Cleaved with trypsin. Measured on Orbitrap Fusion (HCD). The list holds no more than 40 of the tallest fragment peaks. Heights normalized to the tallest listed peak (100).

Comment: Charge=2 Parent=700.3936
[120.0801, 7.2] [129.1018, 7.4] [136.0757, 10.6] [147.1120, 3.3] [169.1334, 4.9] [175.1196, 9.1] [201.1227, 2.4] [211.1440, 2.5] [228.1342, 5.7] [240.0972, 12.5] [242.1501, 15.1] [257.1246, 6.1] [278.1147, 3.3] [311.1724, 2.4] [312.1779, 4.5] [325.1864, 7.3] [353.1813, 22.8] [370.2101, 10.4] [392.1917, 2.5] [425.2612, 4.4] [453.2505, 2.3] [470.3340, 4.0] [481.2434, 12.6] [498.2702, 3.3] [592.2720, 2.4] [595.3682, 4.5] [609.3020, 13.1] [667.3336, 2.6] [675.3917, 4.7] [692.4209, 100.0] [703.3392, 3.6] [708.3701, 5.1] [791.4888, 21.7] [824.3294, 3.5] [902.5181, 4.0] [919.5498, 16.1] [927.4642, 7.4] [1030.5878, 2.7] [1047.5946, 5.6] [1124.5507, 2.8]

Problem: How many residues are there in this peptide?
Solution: Residues: 12.

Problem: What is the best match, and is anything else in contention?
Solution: [Gln->pyro-Glu]-QQLQQVPGLLHR 99%

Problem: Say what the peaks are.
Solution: 175.1196 y1+, 312.1779 y2+, 425.2612 y3+, 595.3682 y5+, 692.4209 y6+, 791.4888 y7+, 919.5498 y8+, 1047.5946 y9+, 240.0972 b2+, 353.1813 b3+, 481.2434 b4+, 609.3020 b5+, 708.3701 b6+, 675.3917 y6-NH3+, 902.5181 y8-NH3+, 1030.5878 y9-NH3+, 592.2720 b5-NH3+, 325.1864 a3+, 228.1342 int. QV, 242.1501 int. QL, 257.1246 int. QQ, 370.2101 int. QLQ, 498.2702 int. QLQQ

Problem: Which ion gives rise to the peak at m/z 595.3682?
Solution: Identity of m/z 595.3682: y5+ - the last 5 residues (GLLHR), charge 1+.

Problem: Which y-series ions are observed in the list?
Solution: y1, y2, y3, y5, y6, y7, y8 and y9.

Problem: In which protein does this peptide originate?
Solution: Tubulin--tyrosine ligase-like protein 12 (TTLL12, Q14166), residues 133 to 144.

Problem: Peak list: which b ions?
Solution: b2, b3, b4, b5 and b6.